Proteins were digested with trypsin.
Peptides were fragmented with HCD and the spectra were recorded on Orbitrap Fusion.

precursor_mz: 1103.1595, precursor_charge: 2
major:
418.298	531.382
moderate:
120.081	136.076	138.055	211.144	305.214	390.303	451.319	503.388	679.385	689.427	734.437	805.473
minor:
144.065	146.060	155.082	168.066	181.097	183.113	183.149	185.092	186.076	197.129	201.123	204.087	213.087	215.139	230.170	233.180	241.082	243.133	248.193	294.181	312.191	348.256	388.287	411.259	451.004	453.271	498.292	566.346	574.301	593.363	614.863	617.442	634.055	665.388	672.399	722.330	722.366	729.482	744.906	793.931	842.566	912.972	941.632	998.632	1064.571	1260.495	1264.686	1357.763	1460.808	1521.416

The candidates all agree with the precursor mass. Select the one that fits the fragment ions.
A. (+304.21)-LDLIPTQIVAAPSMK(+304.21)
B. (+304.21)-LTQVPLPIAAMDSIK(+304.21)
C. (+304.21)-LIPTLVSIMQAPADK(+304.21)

Choice C, (+304.21)-LIPTLVSIMQAPADK(+304.21).

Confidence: 0.99
Explained peaks: internal-SI-H2O = 183.113; internal-IP-CO = 183.149; internal-TL-H2O = 197.129; internal-SI = 201.123; internal-IP = 211.144; internal-TL = 215.139; internal-IPT-H2O = 294.181; cleaved tag = 305.214; internal-IPT = 312.191; a1 = 390.303; internal-PTLV = 411.259; b1 = 418.298; y1 = 451.319; internal-PTLVS = 498.292; a2 = 503.388; b2 = 531.382; y2 = 566.346; b4 = 729.482; y4 = 734.437; y5 = 805.473; b5 = 842.566; b6 = 941.632; y7 = 1064.571; y9 = 1264.686